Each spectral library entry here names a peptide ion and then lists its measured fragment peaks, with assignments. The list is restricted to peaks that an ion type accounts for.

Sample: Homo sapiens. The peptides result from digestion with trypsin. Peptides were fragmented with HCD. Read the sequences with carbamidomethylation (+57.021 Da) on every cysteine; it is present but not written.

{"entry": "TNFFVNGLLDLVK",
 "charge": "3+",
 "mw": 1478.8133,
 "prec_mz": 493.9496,
 "peak_mz": [120.081,129.102,147.113,216.099,246.181,342.203,359.263,363.165,474.290,510.233,587.376,757.481],
 "RelativeIntensity": [58,15,33,48,14,17,11,36,57,16,100,17],
 "ion": ["imm F","y1-H2O","y1","b2","y2","internal LLD","y3","b3","y4","b4","y5","y7"]}
Confidence: secure

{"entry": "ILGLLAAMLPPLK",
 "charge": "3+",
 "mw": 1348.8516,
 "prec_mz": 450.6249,
 "peak_mz": [129.103,147.113,183.149,199.181,211.144,227.176,227.655,284.197,308.199,355.236,357.250,369.288,397.281,421.281,436.291,454.302,567.383,698.423,769.464],
 "RelativeIntensity": [5,7,6,15,10,5,6,26,4,6,22,5,7,6,18,100,17,9,7],
 "ion": ["y1-H2O","y1","internal LP-CO","a2","internal LP","b2","y4 2+","b3","internal LPP","internal GLLA","y3","a4","b4","internal LPPL","y4-H2O","y4","y5","y6","y7"]}
Confidence: secure